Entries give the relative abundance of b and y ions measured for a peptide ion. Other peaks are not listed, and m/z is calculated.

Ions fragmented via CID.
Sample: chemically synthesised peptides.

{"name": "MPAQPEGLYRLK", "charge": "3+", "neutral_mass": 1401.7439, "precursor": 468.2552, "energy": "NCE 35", "masses": [147.11, 229.10, 260.20, 290.18, 300.14, 346.73, 375.24, 416.30, 428.20, 439.76, 488.28, 525.25, 572.28, 579.36, 587.83, 628.83, 636.36, 654.29, 692.45, 711.31, 749.47, 824.40, 878.51, 975.56, 1103.62, 1143.56], "heights": [1, 1, 1, 1, 1, 1, 3, 1, 2, 1, 6, 1, 1, 2, 15, 2, 100, 1, 1, 1, 1, 1, 1, 1, 1, 1], "annotation": ["y1+", "b2+", "y2+", "y4++", "b3+", "y5++", "y6++", "y3+", "b4+", "y7++", "y8++", "b5+", "b10++", "y4+", "y10++", "b11++", "y11++", "b6+", "y5+", "b7+", "y6+", "b8+", "y7+", "y8+", "y9+", "b10+"]}

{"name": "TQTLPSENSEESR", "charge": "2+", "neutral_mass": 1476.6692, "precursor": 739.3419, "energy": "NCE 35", "masses": [230.11, 262.15, 331.16, 391.19, 425.68, 444.25, 517.72, 520.24, 541.30, 574.26, 607.27, 624.79, 628.33, 721.31, 757.37, 850.35, 871.42, 937.39, 958.45, 1034.44, 1087.49, 1147.52, 1216.53, 1248.57, 1303.56], "heights": [6, 1, 6, 2, 1, 9, 4, 1, 1, 1, 2, 1, 1, 6, 1, 1, 1, 2, 1, 100, 1, 8, 1, 13, 1], "annotation": ["b2+", "y2+", "b3+", "y3+", "y7++", "b4+", "y9++", "y4+", "b5+", "y10++", "y5+", "y11++", "b6+", "y6+", "b7+", "y7+", "b8+", "y8+", "b9+", "y9+", "b10+", "y10+", "b11+", "y11+", "b12+"]}

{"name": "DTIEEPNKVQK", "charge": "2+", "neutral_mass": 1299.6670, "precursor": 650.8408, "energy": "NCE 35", "masses": [217.08, 275.17, 308.69, 330.17, 357.22, 374.24, 421.74, 459.21, 464.22, 486.26, 502.33, 513.76, 542.80, 577.79, 588.25, 593.33, 616.38, 685.30, 713.43, 799.35, 842.47, 927.44, 971.52, 1026.51, 1084.60, 1154.57, 1185.65], "heights": [4, 5, 1, 4, 3, 9, 3, 12, 1, 11, 4, 1, 45, 2, 9, 56, 3, 1, 100, 1, 40, 4, 40, 22, 5, 18, 1], "annotation": ["b2+", "y2+", "y5++", "b3+", "y6++", "y3+", "y7++", "b4+", "b8++", "y8++", "y4+", "b9++", "y9++", "b10++", "b5+", "y10++", "y5+", "b6+", "y6+", "b7+", "y7+", "b8+", "y8+", "b9+", "y9+", "b10+", "y10+"]}

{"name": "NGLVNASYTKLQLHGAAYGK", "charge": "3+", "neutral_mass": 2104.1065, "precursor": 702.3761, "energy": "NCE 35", "masses": [204.13, 255.14, 283.65, 285.16, 352.18, 367.20, 384.22, 438.23, 472.75, 498.27, 509.27, 529.29, 566.29, 569.30, 593.34, 643.86, 645.35, 703.35, 768.91, 804.43, 816.44, 819.40, 834.45, 861.45, 910.99, 944.49, 951.50, 967.53, 980.01, 1048.54, 1057.58, 1161.63, 1185.67, 1289.68, 1402.77, 1449.78, 1536.82], "heights": [1, 1, 1, 20, 3, 2, 4, 2, 2, 3, 2, 3, 8, 4, 3, 4, 6, 1, 14, 18, 4, 1, 1, 91, 100, 3, 3, 6, 4, 2, 1, 1, 1, 1, 1, 1, 1], "annotation": ["y2+", "y5++", "y6++", "b3+", "y7++", "y3+", "b4+", "y4+", "y9++", "b5+", "y5+", "y10++", "y6+", "b6+", "y11++", "y12++", "b12++", "y7+", "y14++", "y15++", "y8+", "b8+", "b16++", "y16++", "y17++", "y9+", "b18++", "y18++", "b19++", "b10+", "y10+", "b11+", "y11+", "b12+", "b13+", "y13+", "y14+"]}

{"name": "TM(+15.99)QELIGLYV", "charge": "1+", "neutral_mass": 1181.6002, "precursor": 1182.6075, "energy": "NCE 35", "masses": [377.15, 451.26, 506.19, 564.34, 619.28, 677.42, 732.36, 789.38, 806.47, 902.47, 934.52, 1065.53], "heights": [2, 1, 2, 1, 8, 2, 23, 12, 1, 83, 4, 100], "annotation": ["b3+", "y4+", "b4+", "y5+", "b5+", "y6+", "b6+", "b7+", "y7+", "b8+", "y8+", "b9+"]}

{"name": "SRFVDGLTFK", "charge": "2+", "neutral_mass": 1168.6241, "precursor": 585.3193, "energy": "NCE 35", "masses": [244.14, 283.17, 294.18, 303.16, 388.21, 390.22, 391.21, 395.23, 438.73, 490.28, 508.31, 512.27, 541.80, 565.33, 605.30, 662.33, 680.36, 775.41, 779.43, 876.46, 926.50, 1023.53], "heights": [6, 1, 20, 1, 1, 1, 5, 13, 5, 30, 11, 3, 4, 82, 100, 12, 29, 19, 5, 29, 12, 30], "annotation": ["b2+", "y5++", "y2+", "b5++", "b7++", "y7++", "b3+", "y3+", "b8++", "b4+", "y4+", "b9++", "y9++", "y5+", "b5+", "b6+", "y6+", "b7+", "y7+", "b8+", "y8+", "b9+"]}

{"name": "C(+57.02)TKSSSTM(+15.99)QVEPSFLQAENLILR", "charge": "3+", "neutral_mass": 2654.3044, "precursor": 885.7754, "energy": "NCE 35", "masses": [262.09, 288.20, 326.14, 390.18, 401.29, 450.18, 477.21, 478.78, 514.21, 514.37, 535.32, 563.75, 628.27, 628.41, 651.28, 652.37, 700.90, 720.31, 752.32, 757.46, 765.42, 814.95, 828.49, 850.39, 878.98, 899.36, 914.42, 949.93, 952.50, 956.55, 1014.46, 1027.42, 1046.54, 1069.64, 1071.48, 1126.49, 1133.57, 1184.56, 1197.62, 1216.70, 1241.10, 1255.53, 1303.74, 1400.79, 1439.61, 1529.83], "heights": [4, 10, 3, 2, 10, 3, 5, 4, 16, 16, 2, 30, 50, 50, 8, 13, 100, 29, 11, 43, 30, 3, 67, 59, 6, 12, 16, 25, 7, 51, 14, 27, 12, 31, 30, 18, 18, 31, 16, 29, 23, 48, 7, 54, 1, 19], "annotation": ["b2+", "y2+", "b6++", "b3+", "y3+", "b8++", "b4+", "y8++", "b9++", "y4+", "y9++", "b10++", "b11++", "y5+", "b6+", "y11++", "y12++", "b13++", "b7+", "y6+", "y13++", "y14++", "y7+", "b15++", "y15++", "b8+", "b16++", "b17++", "y16++", "y8+", "b18++", "b9+", "y18++", "y9+", "b19++", "b10+", "y20++", "b21++", "y21++", "y10+", "b22++", "b11+", "y11+", "y12+", "b13+", "y13+"]}

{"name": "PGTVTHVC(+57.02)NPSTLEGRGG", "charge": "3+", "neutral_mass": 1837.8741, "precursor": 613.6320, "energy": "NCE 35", "masses": [238.12, 256.13, 289.16, 294.66, 297.16, 345.18, 346.18, 355.20, 388.70, 426.71, 437.22, 456.25, 475.23, 483.73, 494.25, 532.25, 574.26, 575.77, 588.31, 593.30, 626.29, 682.84, 689.36, 692.33, 692.37, 742.85, 747.36, 776.39, 792.38, 842.91, 852.40, 853.92, 871.42, 873.44, 882.43, 966.45, 987.49, 1063.50, 1147.52, 1150.53, 1246.58, 1251.58], "heights": [3, 4, 2, 6, 6, 3, 46, 10, 2, 19, 53, 9, 100, 71, 10, 41, 27, 45, 81, 36, 10, 6, 94, 31, 31, 11, 31, 29, 12, 24, 18, 12, 39, 55, 3, 46, 12, 1, 8, 2, 1, 1], "annotation": ["y5++", "b3+", "y3+", "y6++", "b6++", "y7++", "y4+", "b4+", "y8++", "b8++", "y9++", "b5+", "y5+", "b9++", "y10++", "b10++", "y11++", "b11++", "y6+", "b6+", "b12++", "b13++", "y7+", "y13++", "b7+", "y14++", "b14++", "y8+", "y15++", "y16++", "b8+", "b16++", "y17++", "y9+", "b17++", "b9+", "y10+", "b10+", "y11+", "b11+", "y12+", "b12+"]}

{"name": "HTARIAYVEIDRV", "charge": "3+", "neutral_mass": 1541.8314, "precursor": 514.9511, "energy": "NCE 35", "masses": [195.11, 233.63, 239.11, 274.19, 290.17, 310.15, 316.17, 325.69, 365.71, 389.21, 407.22, 447.24, 456.76, 502.30, 521.28, 539.30, 577.82, 617.35, 631.34, 635.33, 650.37, 652.87, 703.39, 713.38, 730.41, 813.44, 893.47, 912.51, 964.51, 1041.55, 1077.59], "heights": [2, 2, 6, 16, 1, 1, 2, 7, 2, 12, 27, 6, 39, 19, 4, 1, 4, 4, 28, 6, 5, 24, 100, 5, 9, 10, 4, 5, 1, 1, 1], "annotation": ["y3++", "b4++", "b2+", "y2+", "b5++", "b3+", "y5++", "b6++", "y6++", "y3+", "b7++", "y7++", "b8++", "y4+", "b9++", "y9++", "b10++", "y10++", "y5+", "b11++", "b6+", "y11++", "y12++", "b12++", "y6+", "b7+", "y7+", "b8+", "y8+", "b9+", "y9+"]}

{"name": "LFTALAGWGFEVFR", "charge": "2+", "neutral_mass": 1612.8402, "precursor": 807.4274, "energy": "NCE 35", "masses": [261.16, 322.19, 362.21, 421.26, 433.24, 470.74, 499.25, 534.77, 546.33, 550.30, 591.31, 617.37, 626.83, 674.39, 677.35, 697.37, 750.89, 754.39, 860.47, 917.49, 940.47, 997.49, 1064.56, 1068.53, 1181.61, 1193.60, 1252.65, 1292.67, 1353.69, 1439.74, 1500.76], "heights": [1, 7, 1, 6, 2, 2, 1, 1, 6, 9, 1, 16, 1, 8, 100, 11, 1, 42, 16, 6, 21, 57, 5, 30, 6, 4, 2, 5, 9, 3, 1], "annotation": ["b2+", "y2+", "b3+", "y3+", "b4+", "y7++", "y8++", "y9++", "b5+", "y4+", "y10++", "b6+", "y11++", "b7+", "y12++", "y5+", "y13++", "y6+", "b8+", "b9+", "y7+", "y8+", "b10+", "y9+", "y10+", "b11+", "y11+", "b12+", "y12+", "b13+", "y13+"]}

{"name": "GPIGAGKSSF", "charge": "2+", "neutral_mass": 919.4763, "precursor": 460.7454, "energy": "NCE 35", "masses": [155.08, 166.09, 253.12, 263.14, 268.17, 325.19, 327.17, 340.15, 378.21, 383.71, 396.22, 432.23, 453.25, 468.25, 525.27, 581.34, 596.30, 653.33, 668.37, 755.40, 766.41], "heights": [15, 10, 4, 1, 19, 8, 1, 2, 6, 13, 25, 6, 3, 2, 42, 5, 21, 100, 4, 16, 16], "annotation": ["b2+", "y1+", "y2+", "y5++", "b3+", "b4+", "y7++", "y3+", "b9++", "y8++", "b5+", "y9++", "b6+", "y4+", "y5+", "b7+", "y6+", "y7+", "b8+", "b9+", "y8+"]}